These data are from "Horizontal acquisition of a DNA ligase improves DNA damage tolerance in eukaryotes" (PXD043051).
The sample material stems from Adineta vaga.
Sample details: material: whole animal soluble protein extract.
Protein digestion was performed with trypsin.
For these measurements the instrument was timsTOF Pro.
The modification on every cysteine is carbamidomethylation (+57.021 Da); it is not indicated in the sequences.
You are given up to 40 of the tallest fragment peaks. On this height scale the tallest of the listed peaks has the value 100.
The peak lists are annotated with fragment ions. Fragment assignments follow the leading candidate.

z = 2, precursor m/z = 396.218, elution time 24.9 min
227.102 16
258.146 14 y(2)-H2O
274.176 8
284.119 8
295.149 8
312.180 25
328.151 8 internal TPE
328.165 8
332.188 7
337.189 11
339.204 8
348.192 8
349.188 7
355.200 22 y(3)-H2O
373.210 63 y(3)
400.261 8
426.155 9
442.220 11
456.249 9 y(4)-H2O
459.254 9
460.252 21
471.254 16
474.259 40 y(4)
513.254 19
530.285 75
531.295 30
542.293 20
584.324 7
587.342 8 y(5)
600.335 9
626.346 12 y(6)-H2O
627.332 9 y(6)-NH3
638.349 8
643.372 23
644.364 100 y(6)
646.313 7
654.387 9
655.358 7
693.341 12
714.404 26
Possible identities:
- FGLTPEK - high
Calculated mass: 790.4225 Da
Explained intensity: 39%
Backbone bonds with an ion: 4 of 6
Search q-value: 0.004
Order not fixed by the main ion series: P5-K7